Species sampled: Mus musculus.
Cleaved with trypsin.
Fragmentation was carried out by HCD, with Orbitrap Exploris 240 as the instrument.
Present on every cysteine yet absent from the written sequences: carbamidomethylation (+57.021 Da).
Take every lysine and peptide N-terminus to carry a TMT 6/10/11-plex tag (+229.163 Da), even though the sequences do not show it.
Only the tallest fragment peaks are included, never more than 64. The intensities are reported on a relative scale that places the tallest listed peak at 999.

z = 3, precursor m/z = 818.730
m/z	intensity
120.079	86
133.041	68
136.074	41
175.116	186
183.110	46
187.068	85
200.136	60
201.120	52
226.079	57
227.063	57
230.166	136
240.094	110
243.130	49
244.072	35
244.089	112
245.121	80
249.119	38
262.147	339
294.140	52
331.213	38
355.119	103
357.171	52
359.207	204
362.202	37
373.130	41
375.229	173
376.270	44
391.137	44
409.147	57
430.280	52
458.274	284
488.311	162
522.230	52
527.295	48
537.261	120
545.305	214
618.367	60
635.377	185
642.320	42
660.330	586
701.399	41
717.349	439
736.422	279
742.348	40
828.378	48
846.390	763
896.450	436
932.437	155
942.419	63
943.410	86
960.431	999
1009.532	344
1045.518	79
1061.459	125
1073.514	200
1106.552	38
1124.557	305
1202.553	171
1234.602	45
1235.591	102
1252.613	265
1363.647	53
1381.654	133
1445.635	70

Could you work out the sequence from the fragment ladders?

Given a precursor m/z of 818.730 and a charge of 3+, the neutral mass equals 2453.168 Da.

y ions, from the C-terminus, starting at water plus a proton (19.018):
y1 175.116: +156.098 = R
y2 262.147: +87.031 = S
y3 375.229: +113.082 = L/I
y4 488.311: +113.082 = L/I
y5 635.377: +147.066 = F
y6 736.422: +101.045 = T
y7 896.450: +160.028 = C(+57.02)
y8 1009.532: +113.082 = L/I
y9 1124.557: +115.025 = D
y10 1252.613: +128.056 = Q
y11 1381.654: +129.041 = E
Between the last y ion and the whole peptide (MH+): 1072.52 = a stretch of undetermined residues

b ladder, read from the N-terminal end, beginning with a proton (1.007):
b1 359.207: +358.200 = E with the terminal +229.16
b2 458.274: +99.067 = V
b3 545.305: +87.031 = S
b4 660.330: +115.025 = D
b5 717.349: +57.019 = G
b6 846.390: +129.041 = E
b7 960.431: +114.041 = N
b8 1073.514: +113.083 = L/I
b9 1202.553: +129.039 = E
b11 1445.635: +243.082 = tentatively D + Q, or E + N, or G + W, order unknown

The matched peptide reads EVSDGENLEQDLCTFLISR and has a calculated mass of 2453.195 Da. Caveat: nothing in these steps tells L from I.

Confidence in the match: 99%
Peak identities:
Imm-F 120.079
Imm-C(cam) 133.041
y1 175.116
internal-IS-H2O 183.110
internal-GE 187.068
internal-IS 201.120
internal-EN-H2O 226.079
intact tag 230.166
internal-LE 243.130
internal-EN 244.089
y2-NH3 245.121
internal-TF 249.119
y2 262.147
a1 331.213
internal-EQD-H2O 355.119
internal-ENL 357.171
b1 359.207
internal-TFL 362.202
internal-EQD 373.130
y3 375.229
internal-CTF-H2O 391.137
internal-CTF 409.147
a2 430.280
b2 458.274
y4 488.311
internal-LCTF 522.230
b3-H2O 527.295
b3 545.305
y5 635.377
b4-H2O 642.320
b4 660.330
b5 717.349
y6 736.422
b6-H2O 828.378
b6 846.390
y7 896.450
a7 932.437
b7-H2O 942.419
b7-NH3 943.410
b7 960.431
y8 1009.532
a8 1045.518
b8 1073.514
y9-H2O 1106.552
y9 1124.557
b9 1202.553
y10-H2O 1234.602
y10-NH3 1235.591
y10 1252.613
y11-H2O 1363.647
y11 1381.654
b11 1445.635